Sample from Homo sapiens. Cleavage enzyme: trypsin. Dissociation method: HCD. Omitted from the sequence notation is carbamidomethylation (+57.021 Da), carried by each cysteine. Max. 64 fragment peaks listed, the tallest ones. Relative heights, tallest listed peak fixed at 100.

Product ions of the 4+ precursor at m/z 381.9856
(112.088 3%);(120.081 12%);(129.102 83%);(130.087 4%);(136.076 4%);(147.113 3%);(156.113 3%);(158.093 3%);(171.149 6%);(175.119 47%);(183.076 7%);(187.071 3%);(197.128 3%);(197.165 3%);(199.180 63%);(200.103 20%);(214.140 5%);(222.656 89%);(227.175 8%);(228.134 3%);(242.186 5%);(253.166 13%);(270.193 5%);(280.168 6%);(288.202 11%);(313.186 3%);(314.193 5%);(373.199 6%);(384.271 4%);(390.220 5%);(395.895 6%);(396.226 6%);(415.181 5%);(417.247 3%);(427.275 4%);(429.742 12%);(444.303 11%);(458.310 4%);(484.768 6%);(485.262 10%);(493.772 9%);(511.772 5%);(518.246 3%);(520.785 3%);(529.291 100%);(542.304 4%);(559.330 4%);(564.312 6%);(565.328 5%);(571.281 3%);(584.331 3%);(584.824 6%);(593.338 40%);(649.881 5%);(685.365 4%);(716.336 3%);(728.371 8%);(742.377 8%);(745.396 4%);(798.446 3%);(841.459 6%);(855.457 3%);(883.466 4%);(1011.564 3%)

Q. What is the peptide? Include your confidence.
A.
1. LIIKAQLGEDIRR - 99%

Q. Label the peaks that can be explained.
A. y1 (175.119), y3 (444.303), y3^2 (222.656), y4 (559.330), y4^2 (280.168), y6 (745.396), y6^2 (373.199), y7^2 (429.742), y8^2 (493.772), y9^2 (529.291), y10^2 (593.338), y10^3 (395.895), y11^2 (649.881), b2 (227.175), y1-NH3 (158.093), y2-NH3 (314.193), y3-NH3 (427.275), y3-NH3^2 (214.140), y4-NH3 (542.304), y6-NH3 (728.371), y7-NH3 (841.459), y8-H2O^2 (484.768), y8-NH3^2 (485.262), y10-H2O^2 (584.331), y10-NH3^2 (584.824), a2 (199.180), int. GE (187.071), int. AQ (200.103), int. IK (242.186), int. IR (270.193), int. AQL (313.186), int. LGED (415.181), immonium R-NH3 (112.088), y10^3+i (396.226)

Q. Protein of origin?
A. Protein TFG (TFG, Q92734), residues 11 to 23.

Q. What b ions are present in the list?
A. b2.